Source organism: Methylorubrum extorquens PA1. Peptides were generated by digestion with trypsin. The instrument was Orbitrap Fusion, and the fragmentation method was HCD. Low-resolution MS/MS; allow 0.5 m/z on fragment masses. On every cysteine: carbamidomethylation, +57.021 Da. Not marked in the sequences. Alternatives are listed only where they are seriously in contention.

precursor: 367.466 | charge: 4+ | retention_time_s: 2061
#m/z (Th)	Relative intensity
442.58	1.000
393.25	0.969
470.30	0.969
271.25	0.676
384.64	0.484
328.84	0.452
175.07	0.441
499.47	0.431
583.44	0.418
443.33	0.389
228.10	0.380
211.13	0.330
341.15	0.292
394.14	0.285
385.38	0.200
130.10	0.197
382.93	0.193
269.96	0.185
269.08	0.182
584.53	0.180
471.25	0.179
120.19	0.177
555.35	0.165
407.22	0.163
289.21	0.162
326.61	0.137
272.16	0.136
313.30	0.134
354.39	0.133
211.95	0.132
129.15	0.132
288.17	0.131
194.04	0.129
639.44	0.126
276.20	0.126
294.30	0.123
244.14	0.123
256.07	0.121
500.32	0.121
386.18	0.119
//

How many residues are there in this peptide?
12 residues.

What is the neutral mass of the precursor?
From (m/z − 1.00728) × 4 we get 1465.835 Da.

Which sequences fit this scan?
{"ARLELVEDRPIR": 0.99}

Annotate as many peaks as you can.
y1 = 175.07, b2 = 228.10, y4 2+ or y2-NH3 = 271.25, y2 = 288.17, a3 = 313.30, y5 2+ = 328.84, b3 = 341.15, y3 = 385.38, y6 2+ = 393.25, y7 2+ = 442.58, b4 = 470.30, b4 isotope = 471.25, y8 2+ = 499.47, b5 = 583.44, b5 isotope = 584.53, y5-NH3 = 639.44

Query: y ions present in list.
y1, y2, y3, y5, y6, y7 and y8.

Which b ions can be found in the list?
b2, b3, b4 and b5.

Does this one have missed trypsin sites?
No cut occurred after R2, so the count is 1.

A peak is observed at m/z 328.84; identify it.
That's y5 2+ at m/z 328.84, in other words the last 5 residues (DRPIR), charge 2+.